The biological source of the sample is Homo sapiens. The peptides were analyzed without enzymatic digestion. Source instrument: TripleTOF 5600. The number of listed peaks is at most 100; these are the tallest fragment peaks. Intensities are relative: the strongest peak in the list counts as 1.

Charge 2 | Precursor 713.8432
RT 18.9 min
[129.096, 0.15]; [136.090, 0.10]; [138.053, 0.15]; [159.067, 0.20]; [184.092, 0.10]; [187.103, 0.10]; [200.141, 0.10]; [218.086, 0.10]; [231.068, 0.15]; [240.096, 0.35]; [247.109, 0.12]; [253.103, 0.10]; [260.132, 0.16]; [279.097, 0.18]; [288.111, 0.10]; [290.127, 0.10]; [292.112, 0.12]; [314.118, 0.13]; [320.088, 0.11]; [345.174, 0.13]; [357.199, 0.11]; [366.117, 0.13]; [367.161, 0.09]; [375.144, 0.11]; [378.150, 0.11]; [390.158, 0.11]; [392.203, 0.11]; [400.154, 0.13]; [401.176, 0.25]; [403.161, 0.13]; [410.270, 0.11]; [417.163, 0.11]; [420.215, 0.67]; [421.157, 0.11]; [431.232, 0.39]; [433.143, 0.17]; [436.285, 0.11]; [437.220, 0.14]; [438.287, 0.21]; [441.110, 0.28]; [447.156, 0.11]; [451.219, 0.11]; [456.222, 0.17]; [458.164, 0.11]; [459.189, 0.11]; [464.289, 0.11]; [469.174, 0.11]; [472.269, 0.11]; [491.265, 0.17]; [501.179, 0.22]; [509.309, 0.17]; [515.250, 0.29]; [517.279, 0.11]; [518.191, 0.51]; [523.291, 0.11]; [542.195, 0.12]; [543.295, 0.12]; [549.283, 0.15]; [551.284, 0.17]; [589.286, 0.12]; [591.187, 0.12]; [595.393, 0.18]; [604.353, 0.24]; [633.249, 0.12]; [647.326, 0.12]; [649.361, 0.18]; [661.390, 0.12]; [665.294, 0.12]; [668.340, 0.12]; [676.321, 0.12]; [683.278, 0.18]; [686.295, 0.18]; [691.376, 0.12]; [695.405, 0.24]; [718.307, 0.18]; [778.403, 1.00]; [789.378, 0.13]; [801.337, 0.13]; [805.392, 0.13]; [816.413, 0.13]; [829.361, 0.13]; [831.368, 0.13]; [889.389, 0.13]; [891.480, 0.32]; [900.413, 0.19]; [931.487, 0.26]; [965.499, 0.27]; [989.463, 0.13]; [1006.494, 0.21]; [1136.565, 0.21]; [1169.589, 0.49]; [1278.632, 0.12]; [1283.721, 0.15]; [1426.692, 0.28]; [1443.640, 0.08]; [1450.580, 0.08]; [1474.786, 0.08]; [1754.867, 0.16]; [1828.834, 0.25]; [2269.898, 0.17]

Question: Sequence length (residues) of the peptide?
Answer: 13 residues in total.

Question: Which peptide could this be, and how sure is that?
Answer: {"EQYDLSSLAKSEG": "high"}

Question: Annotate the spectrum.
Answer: {"y8": 778.403, "y4": 420.215, "b4-H2O": 518.191, "y11": 1169.589, "b2-H2O": 240.096, "y9": 891.480, "precursor": 1426.692, "y6": 604.353, "y10": 1006.494, "b6-H2O": 718.307, "y5": 491.265, "y9-H2O(2+)": 437.220, "b3-H2O": 403.161, "b9-H2O": 989.463, "y3": 292.112, "y7": 691.376, "b12(2+)": 676.321, "b3": 421.157}

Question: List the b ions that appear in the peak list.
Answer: b3 and b12.